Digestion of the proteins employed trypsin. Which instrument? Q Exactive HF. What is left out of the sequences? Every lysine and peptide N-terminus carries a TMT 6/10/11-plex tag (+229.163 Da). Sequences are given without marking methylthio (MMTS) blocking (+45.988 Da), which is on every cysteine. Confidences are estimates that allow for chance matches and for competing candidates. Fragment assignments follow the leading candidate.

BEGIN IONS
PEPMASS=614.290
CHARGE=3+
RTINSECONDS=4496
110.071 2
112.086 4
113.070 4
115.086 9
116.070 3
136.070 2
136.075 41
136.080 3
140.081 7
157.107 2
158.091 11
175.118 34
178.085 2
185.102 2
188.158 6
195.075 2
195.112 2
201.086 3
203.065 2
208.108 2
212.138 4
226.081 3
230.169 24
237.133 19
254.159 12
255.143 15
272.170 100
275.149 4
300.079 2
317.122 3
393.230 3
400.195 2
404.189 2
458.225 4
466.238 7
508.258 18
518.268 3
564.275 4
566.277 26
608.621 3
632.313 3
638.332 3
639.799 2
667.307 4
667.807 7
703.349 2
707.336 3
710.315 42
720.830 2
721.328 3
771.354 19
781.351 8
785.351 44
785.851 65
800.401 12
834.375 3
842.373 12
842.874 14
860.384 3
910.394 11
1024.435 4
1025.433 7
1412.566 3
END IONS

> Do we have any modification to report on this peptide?
No, nothing to report.

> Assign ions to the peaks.
175.118: y1
272.170: y2
564.275: y4
466.238: y7^2
566.277: y9^2
667.307: y11^2
393.230: b1
508.258: b2
710.315: b4
781.351: b5
910.394: b6
1024.435: b7
720.830: b10^2
785.351: b11^2
157.107: y1-H2O
158.091: y1-NH3
254.159: y2-H2O
255.143: y2-NH3
703.349: y5-NH3
800.401: y6-NH3
201.086: int. AE
203.065: int. DS
112.086: imm(R-NH3)
136.075: imm(Y)
230.169: whole tag
721.328: b10^2 isotope
785.851: b11^2 isotope

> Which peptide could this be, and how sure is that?
1) YDSDAENPRYEPR, 99%